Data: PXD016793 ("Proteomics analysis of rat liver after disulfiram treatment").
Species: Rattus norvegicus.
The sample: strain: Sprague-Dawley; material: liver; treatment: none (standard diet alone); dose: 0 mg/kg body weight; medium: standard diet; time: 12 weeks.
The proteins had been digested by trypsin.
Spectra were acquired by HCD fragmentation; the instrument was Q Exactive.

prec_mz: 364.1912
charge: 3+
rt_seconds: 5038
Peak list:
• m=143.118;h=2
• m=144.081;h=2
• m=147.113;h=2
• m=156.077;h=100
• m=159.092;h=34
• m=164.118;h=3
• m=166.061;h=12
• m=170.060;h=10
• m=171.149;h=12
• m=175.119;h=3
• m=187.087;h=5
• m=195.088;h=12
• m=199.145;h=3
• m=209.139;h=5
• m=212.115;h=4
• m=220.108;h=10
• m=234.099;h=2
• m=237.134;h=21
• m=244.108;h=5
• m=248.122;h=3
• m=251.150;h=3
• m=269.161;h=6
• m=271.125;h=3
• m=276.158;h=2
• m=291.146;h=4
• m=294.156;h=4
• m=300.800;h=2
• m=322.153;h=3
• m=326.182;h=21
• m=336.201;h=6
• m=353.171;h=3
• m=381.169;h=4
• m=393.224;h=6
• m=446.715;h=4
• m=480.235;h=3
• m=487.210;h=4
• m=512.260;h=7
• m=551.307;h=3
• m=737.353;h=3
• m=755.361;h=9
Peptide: VVHGWWGIH (0.99)
Modified residues: none; Elemental formula: C54H71N15O10; Precursor error: +0.9 ppm; From protein: Starch-binding domain-containing protein 1 (Stbd1, Q5FVN1); Position in protein: 325-333; Order not shown by the fragments: none
Assigned peaks: 156.077 y1 | 159.092 imm. W | 171.149 a2 | 195.088 int HG | 199.145 b2 | 209.139 int VH-CO | 237.134 int VH | 244.108 int GW | 251.150 y2-H2O | 269.161 y2 | 294.156 int VHG | 326.182 y3 | 336.201 b3 | 381.169 int HGW | 393.224 b4 | 446.715 y7^2 | 480.235 int VHGW | 487.210 int GWWG | 512.260 y4 | 755.361 y6